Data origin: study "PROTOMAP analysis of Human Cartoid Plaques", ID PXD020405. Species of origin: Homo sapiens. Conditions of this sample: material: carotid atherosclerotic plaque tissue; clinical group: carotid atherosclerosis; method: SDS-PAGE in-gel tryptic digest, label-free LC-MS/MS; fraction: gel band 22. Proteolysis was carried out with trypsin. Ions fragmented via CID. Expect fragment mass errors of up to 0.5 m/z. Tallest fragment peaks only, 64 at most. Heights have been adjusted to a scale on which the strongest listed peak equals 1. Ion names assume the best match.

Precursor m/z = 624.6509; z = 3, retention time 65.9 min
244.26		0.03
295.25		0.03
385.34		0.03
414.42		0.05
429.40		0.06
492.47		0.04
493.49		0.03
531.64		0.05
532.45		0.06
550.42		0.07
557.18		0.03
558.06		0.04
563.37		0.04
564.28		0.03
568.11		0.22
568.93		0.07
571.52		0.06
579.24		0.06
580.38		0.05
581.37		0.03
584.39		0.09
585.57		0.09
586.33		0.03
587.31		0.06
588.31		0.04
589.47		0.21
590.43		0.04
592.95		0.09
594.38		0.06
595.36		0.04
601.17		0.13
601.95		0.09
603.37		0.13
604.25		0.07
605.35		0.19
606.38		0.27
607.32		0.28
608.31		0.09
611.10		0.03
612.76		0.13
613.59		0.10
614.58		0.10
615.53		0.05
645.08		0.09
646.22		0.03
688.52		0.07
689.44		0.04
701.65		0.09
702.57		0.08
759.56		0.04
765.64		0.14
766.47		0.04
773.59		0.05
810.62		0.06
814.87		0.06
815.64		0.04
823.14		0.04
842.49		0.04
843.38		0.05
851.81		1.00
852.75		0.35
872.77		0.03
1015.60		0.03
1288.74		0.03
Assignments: y2 244.26, y4 429.40, y5 603.37, y7 773.59, y11 1288.74, y11++ 645.08, y12++ 701.65, y13++ 765.64, y14++ 823.14, y15++ 851.81, y15+++ 568.11, y16+++ 601.17, b6 584.39, b8 810.62, b10++ 550.42
Candidates, best first:
#1 AVGDKLPEC(cam)EAVC(pam)GKPK (75%)
#2 something else (25%)
Neutral mass: 1870.931 Da